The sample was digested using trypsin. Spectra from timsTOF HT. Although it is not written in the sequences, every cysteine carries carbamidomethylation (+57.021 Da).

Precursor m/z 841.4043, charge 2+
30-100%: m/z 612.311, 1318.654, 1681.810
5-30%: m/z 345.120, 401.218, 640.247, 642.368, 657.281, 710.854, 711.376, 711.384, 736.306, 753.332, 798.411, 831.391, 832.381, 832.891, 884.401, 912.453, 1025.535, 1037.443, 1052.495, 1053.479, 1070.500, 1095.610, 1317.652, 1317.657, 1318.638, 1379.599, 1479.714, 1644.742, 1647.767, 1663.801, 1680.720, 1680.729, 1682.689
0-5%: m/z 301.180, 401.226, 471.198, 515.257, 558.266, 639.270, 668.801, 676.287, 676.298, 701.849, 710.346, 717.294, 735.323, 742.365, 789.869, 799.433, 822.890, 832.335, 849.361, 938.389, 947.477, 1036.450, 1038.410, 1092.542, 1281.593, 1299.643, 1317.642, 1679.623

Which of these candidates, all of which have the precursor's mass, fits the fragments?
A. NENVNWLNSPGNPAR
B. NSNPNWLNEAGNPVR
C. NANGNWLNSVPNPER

Final answer: C, NANGNWLNSVPNPER.

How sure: 99%
Peak assignments:
y3	401.218
b5	471.198
y4	515.257
y5	612.311
b6-H2O	639.270
b6-NH3	640.247
b6	657.281
y6	711.376
b7-NH3	753.332
y7	798.411
p-NH3++	832.891
b8	884.401
y8	912.453
y9	1025.535
b10-H2O	1052.495
b10-NH3	1053.479
b10	1070.500
b12	1281.593
y13-NH3	1479.714
p	1681.810